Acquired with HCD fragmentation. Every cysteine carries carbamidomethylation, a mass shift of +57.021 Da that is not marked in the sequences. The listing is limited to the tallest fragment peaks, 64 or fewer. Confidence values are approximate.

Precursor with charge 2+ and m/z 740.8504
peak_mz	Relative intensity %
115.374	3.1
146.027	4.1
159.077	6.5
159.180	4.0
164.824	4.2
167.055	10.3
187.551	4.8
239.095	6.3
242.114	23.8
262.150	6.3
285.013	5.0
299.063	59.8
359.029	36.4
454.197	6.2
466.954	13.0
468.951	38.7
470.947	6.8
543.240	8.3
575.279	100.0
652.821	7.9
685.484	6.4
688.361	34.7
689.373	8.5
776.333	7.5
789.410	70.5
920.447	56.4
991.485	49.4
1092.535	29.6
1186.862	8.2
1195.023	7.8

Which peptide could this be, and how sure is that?
SATETAMTLPSESR (high, 99%)

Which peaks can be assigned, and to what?
159.077 -> b2, 242.114 -> b3-H2O, 262.150 -> y2, 543.240 -> b6-H2O, 575.279 -> y5, 688.361 -> y6, 789.410 -> y7, 920.447 -> y8, 991.485 -> y9, 1092.535 -> y10

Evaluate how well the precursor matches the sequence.
The calculated m/z is 740.8510, so the error is -0.9 ppm.

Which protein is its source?
Leucine-rich repeat-containing protein 40 (LRRC40, Q9H9A6), residues 379 to 392.

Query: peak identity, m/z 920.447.
The signal at m/z 920.447 is annotated y8: the last 8 residues (MTLPSESR), charge 1+.